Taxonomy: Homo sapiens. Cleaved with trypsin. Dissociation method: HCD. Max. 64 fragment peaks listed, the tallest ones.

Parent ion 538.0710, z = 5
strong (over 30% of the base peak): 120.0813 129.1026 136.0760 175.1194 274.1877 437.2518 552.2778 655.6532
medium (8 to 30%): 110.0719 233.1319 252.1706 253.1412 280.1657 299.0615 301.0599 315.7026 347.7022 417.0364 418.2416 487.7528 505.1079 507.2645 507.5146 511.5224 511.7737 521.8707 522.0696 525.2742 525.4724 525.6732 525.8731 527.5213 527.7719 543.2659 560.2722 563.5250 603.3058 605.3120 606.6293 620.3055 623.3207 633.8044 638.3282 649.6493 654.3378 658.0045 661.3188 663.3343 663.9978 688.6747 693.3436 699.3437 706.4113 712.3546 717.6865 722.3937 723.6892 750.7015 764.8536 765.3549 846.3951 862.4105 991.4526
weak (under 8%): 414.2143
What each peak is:
110.0719	imm. H
120.0813	imm. F
136.0760	imm. Y
175.1194	y1
233.1319	a2
274.1877	y2
437.2518	y3
525.2742	parent-64^5
552.2778	y4
560.2722	y8^2
605.3120	b5-18
606.6293	y13^3
623.3207	b5
655.6532	y14^3
663.3343	b15^3
688.6747	y15^3
699.3437	y5
712.3546	b16^3
717.6865	y16^3
722.3937	b6
750.7015	b17^3
862.4105	y6
991.4526	y7
Candidate: M[+15.9949]LKFSVFYRNQHKEYFDYVR
Confidence: 99%
PTMs: oxidation on M1; Calculated mass: 2685.3162 Da; Precursor mass error: +0.9 ppm; Intensity explained: 59%; Cleavages seen: 12 of 19; Measured neutral mass: 2685.319 Da; Order not shown by the fragments: M1-F4, Y8-H12